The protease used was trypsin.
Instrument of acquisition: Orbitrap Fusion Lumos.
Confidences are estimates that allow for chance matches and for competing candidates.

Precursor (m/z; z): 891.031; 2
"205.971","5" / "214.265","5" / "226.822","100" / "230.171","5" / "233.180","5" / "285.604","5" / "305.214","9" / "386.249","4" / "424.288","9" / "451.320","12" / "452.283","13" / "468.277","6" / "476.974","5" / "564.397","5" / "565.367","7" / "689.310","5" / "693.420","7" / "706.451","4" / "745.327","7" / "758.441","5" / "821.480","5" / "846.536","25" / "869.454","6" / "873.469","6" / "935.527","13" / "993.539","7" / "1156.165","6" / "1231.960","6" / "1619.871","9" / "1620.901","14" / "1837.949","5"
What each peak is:
- y1, 451.320
- y5, 846.536
- b1, 452.283
- b2, 565.367
- b3, 693.420
- b4, 821.480
- b5, 935.527
- a1, 424.288
- intact tag, 305.214
Top candidate: (+304.21)-FIQQNPGQLK(+304.21)
ID confidence: firm, 99%
Not ruled out: none
Formula: C69[13C]14H135N17[15N]4O21
Theoretical neutral mass: 1780.0492 Da
Explained intensity: 31%
Bond coverage: 6 of 9
Precursor neutral mass: 1780.047 Da
Order not shown by the fragments: P6-L9